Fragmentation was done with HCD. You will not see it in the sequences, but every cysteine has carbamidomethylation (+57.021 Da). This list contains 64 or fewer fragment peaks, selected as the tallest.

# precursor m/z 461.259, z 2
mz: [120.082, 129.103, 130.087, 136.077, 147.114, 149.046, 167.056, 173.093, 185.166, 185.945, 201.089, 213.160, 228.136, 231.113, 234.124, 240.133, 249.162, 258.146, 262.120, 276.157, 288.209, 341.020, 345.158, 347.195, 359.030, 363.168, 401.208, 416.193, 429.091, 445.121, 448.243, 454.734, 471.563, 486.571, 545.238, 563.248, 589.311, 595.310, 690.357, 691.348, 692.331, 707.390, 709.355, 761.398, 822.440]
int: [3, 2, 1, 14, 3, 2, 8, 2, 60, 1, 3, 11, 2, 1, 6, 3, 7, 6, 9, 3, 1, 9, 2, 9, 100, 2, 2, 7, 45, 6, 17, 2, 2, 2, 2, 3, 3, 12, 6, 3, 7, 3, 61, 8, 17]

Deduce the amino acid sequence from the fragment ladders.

Taking the precursor at m/z 461.259 with its charge of 2+, we get a neutral mass of 920.503 Da.

The y ladder begins at 19.018 (water plus a proton) and is read from the C-terminus:
y1 147.114: +128.096 = K
y2 276.157: +129.043 = E
y3 347.195: +71.038 = A
y4 448.243: +101.048 = T
y5 595.310: +147.067 = F
y6 709.355: +114.045 = N
y7 822.440: +113.085 = L/I
The gap from the last y ion to the whole peptide (MH+) is 99.07, which corresponds to V

Peptide match VINFTAEK; calc. mass 920.497 Da. Caveat: nothing in these steps tells L from I.

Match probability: 99%
Fragment annotation:
120.082,F immonium
129.103,y(1)-H2O
130.087,y(1)-NH3
147.114,y(1)
173.093,TA internal
185.166,a(2)
201.089,AE internal
213.160,b(2)
228.136,IN internal
234.124,NF-CO internal
258.146,y(2)-H2O
262.120,NF internal
276.157,y(2)
345.158,NFT-H2O internal
347.195,y(3)
363.168,NFT internal
448.243,y(4)
595.310,y(5)
691.348,y(6)-H2O
692.331,y(6)-NH3
709.355,y(6)
822.440,y(7)